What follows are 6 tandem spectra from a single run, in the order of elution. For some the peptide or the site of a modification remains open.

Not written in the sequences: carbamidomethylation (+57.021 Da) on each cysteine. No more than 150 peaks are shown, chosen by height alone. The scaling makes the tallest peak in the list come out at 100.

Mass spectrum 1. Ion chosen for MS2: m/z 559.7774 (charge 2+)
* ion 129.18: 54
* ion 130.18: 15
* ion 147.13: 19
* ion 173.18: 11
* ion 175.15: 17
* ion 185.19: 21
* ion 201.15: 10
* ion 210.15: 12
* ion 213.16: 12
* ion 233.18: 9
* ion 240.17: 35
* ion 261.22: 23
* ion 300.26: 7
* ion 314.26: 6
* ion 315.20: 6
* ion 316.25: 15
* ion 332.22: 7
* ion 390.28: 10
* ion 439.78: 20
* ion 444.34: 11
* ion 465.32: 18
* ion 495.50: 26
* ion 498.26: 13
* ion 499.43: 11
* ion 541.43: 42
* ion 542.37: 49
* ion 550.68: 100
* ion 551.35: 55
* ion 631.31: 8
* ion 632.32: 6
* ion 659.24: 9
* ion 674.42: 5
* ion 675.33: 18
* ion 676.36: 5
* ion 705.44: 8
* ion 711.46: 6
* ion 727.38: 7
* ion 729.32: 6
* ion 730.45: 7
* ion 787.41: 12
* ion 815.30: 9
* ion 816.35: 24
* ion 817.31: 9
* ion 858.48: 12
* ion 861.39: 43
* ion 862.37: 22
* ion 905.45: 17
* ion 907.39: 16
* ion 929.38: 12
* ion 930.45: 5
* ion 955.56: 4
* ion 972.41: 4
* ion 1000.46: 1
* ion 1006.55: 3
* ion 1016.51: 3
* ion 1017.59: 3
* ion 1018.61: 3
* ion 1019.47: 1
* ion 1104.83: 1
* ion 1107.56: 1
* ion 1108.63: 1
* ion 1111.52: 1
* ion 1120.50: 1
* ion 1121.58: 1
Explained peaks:
ion	m/z
y1 +K	147.13
y2 +N	261.22
y3 +E	390.28
y6 +DGL	675.33
y7 +W	861.39
y8++ +K	495.50
b3 +EKW	444.34
b6 +DGL	729.32
b7 +E	858.48
b8 +N	972.41
y1-H2O	129.18
b2-H2O	240.17
b6-H2O	711.46
b8-NH3	955.56
p-H2O++	550.68
y6 13C	676.36
y7 13C	862.37
Suggested sequence: EKWDGLENK
Estimated confidence: 75%
Close rivals: anything else, 25%

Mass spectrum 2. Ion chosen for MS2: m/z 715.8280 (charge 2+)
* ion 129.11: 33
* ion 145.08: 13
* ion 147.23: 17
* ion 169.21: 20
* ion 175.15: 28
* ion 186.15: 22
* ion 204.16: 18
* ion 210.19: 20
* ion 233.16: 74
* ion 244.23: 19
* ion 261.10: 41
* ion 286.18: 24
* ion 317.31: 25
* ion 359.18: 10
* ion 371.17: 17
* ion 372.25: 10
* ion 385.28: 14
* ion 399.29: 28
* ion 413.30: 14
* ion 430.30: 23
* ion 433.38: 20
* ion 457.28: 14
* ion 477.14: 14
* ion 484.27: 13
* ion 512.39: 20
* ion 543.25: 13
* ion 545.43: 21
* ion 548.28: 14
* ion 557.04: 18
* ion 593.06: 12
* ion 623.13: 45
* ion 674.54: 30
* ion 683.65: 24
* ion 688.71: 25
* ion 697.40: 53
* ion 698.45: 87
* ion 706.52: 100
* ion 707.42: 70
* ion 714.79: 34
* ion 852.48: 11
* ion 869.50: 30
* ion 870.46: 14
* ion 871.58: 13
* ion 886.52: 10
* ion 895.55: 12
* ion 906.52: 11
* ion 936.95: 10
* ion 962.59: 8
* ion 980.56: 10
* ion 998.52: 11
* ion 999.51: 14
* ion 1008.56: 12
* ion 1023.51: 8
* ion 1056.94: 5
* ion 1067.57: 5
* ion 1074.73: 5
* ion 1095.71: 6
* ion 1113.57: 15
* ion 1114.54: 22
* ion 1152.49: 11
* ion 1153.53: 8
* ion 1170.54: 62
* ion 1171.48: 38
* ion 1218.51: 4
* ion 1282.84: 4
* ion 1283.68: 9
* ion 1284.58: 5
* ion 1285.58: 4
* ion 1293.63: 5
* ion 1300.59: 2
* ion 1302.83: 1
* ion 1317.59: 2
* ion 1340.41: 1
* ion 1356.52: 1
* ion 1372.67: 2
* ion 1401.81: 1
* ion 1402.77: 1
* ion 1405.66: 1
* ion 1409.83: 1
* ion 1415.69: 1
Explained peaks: no assignments
Suggested sequence: unassigned

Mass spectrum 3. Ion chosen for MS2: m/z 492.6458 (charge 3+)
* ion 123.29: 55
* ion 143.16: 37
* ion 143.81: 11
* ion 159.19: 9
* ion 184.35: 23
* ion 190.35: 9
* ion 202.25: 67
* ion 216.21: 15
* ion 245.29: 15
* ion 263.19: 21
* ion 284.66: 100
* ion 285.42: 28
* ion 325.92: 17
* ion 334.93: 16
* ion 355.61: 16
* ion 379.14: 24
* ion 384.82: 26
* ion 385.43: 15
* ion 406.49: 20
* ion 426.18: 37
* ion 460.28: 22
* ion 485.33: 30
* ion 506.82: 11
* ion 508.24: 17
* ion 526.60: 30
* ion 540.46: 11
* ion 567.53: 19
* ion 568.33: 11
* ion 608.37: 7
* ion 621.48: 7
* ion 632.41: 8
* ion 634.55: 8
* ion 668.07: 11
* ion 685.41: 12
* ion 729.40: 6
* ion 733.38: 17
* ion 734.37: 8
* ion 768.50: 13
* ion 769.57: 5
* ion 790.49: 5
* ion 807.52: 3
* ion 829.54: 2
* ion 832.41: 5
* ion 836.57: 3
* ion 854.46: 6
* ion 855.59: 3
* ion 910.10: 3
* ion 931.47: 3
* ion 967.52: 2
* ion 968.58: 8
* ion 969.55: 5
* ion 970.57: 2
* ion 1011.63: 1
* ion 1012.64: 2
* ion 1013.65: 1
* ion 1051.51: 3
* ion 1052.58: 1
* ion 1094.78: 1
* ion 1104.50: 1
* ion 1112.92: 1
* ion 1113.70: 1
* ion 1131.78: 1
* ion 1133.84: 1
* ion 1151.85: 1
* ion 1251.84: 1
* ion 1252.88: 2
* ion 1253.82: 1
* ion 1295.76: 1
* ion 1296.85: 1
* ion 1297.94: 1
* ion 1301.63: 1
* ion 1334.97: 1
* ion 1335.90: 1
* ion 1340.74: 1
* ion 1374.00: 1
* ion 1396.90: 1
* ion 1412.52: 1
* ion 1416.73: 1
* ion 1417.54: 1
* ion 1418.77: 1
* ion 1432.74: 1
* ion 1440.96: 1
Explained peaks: no assignments
Suggested sequence: unknown

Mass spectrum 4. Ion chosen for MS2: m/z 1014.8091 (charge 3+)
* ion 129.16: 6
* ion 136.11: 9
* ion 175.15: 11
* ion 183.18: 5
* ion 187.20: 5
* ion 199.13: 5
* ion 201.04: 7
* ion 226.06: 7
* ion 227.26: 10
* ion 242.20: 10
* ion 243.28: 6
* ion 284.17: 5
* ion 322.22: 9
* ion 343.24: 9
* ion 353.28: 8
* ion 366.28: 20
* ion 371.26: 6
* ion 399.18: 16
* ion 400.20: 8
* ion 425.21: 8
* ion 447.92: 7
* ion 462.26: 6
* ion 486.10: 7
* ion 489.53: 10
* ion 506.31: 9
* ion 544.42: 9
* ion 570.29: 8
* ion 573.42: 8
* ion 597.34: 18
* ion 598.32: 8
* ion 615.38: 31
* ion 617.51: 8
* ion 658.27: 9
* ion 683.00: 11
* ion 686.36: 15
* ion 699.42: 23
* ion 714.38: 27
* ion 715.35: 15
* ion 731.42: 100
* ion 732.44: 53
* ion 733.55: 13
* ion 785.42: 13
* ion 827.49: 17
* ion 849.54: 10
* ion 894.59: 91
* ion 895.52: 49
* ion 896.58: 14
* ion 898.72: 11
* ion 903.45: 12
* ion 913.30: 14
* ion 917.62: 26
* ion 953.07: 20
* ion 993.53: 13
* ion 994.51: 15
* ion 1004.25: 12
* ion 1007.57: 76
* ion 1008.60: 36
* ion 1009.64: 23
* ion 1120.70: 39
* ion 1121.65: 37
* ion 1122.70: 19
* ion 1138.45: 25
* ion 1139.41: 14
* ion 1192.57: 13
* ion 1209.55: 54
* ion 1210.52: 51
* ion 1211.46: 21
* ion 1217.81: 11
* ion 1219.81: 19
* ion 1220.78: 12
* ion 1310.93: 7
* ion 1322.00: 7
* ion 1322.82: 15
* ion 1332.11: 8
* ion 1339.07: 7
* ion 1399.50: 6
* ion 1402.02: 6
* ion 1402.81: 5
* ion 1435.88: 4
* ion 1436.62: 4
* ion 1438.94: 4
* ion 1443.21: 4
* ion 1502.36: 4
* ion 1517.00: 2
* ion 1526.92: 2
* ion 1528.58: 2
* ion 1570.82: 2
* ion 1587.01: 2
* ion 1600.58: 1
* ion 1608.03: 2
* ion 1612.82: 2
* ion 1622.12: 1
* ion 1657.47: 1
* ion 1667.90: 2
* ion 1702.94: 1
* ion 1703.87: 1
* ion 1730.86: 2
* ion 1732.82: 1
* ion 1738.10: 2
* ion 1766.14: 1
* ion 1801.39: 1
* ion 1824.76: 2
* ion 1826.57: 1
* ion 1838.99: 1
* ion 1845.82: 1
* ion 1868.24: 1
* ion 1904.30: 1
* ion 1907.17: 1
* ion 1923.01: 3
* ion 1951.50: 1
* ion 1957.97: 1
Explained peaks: no assignments
Suggested sequence: unknown

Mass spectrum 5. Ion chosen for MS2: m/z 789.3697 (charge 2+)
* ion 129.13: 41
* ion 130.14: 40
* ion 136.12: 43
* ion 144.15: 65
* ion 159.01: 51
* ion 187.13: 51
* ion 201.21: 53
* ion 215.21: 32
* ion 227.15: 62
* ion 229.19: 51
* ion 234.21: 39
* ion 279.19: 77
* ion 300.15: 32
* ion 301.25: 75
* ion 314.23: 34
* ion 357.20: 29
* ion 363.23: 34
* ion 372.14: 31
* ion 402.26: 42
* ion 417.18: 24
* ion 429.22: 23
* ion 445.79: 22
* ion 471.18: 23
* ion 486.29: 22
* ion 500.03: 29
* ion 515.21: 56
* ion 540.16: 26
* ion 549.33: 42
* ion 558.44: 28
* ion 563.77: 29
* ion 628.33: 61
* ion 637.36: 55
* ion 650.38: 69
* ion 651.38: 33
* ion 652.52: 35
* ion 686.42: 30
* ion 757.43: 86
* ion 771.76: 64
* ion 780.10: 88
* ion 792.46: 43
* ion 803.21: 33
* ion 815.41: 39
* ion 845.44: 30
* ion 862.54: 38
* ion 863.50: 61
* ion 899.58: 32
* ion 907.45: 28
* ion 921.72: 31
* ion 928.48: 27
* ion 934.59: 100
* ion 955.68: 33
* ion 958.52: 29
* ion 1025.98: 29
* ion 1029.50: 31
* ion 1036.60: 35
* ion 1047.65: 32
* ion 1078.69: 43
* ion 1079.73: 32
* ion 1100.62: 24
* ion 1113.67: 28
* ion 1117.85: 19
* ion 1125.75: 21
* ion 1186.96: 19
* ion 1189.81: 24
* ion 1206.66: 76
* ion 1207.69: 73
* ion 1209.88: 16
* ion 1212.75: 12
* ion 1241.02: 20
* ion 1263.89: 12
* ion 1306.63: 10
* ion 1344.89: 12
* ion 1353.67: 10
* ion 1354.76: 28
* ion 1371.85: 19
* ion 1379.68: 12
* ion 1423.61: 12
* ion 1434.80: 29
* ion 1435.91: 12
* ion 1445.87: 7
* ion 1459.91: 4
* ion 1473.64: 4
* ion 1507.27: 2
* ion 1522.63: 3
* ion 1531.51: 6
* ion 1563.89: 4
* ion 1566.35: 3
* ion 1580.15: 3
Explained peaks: no assignments
Suggested sequence: no reliable match

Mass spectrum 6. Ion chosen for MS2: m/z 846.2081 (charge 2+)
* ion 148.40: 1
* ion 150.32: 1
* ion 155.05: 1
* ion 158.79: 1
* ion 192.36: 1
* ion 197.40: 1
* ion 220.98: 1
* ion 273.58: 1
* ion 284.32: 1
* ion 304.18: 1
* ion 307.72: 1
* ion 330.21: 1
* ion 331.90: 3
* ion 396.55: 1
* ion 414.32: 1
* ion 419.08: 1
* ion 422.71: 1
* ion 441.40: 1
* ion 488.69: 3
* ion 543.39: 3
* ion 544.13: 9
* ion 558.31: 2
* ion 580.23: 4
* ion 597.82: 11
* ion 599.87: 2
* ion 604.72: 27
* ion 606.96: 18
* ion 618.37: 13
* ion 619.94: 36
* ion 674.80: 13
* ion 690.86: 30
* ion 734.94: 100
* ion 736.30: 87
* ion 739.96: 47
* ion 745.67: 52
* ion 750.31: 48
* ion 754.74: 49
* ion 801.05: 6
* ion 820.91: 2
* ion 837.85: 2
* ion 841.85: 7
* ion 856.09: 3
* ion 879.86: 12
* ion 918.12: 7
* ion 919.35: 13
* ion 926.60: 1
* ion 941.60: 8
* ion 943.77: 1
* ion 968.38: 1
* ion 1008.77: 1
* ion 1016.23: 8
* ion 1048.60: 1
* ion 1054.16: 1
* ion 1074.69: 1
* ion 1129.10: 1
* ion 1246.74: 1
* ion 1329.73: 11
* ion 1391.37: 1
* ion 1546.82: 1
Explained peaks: no assignments
Suggested sequence: unassigned

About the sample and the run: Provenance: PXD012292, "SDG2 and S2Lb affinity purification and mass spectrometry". Derived from Arabidopsis thaliana. Affinity purification-mass spectrometry was used to identify proteins interacting with the Arabidopsis histone H3K4 methyltransferase SDG2 and the COMPASS-like subunit S2Lb. Immunoprecipitates from myc-SDG2 and S2Lb-GFP expressing seedlings were compared with wild-type seedling controls across biological replicates. Recorded for this sample: material: seedlings; time: 10 days old. Digest: trypsin. The measurements were made on Orbitrap Fusion. Fragment m/z values are accurate only to about 0.5.